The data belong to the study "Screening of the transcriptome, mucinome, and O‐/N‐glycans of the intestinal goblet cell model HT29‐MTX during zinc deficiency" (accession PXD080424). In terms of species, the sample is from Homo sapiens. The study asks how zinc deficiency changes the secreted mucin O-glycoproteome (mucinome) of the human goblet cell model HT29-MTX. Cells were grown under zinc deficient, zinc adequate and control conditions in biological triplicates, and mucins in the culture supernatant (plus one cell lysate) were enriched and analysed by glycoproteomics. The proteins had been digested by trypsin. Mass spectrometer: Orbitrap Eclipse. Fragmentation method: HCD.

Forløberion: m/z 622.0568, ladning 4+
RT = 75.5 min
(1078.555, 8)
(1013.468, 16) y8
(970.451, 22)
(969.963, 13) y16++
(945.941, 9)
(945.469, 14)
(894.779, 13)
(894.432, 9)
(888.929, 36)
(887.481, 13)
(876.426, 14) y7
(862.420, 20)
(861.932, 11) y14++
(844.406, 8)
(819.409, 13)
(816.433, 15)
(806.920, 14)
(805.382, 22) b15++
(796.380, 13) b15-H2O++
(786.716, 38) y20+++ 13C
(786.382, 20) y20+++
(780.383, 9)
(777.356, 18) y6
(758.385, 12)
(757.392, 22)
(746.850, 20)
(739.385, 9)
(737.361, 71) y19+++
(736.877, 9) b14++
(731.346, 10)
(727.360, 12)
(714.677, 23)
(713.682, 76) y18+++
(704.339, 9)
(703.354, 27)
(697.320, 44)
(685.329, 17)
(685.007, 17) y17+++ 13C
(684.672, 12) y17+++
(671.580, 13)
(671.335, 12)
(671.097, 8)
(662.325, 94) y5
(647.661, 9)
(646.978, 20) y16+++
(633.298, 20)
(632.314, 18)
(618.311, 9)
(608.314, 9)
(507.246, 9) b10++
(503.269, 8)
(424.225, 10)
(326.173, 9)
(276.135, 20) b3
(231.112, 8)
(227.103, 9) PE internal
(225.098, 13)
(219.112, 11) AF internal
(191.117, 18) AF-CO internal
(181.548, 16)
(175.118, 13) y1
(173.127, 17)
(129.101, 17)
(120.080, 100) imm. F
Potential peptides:
1) GAFASLSELHCDKLHVDPENFR - 99%
Mods: none | Molecular formula: C109H165N31O34S | Calculated monoisotopic mass: 2484.1856 Da | Error: +5.0 ppm | Explained intensity: 52% | Protein: Hemoglobin fetal subunit beta (P02081) | Residues the ladder does not order: G1-A2, S7-E8, L9-H10, C11-L14, P18-F21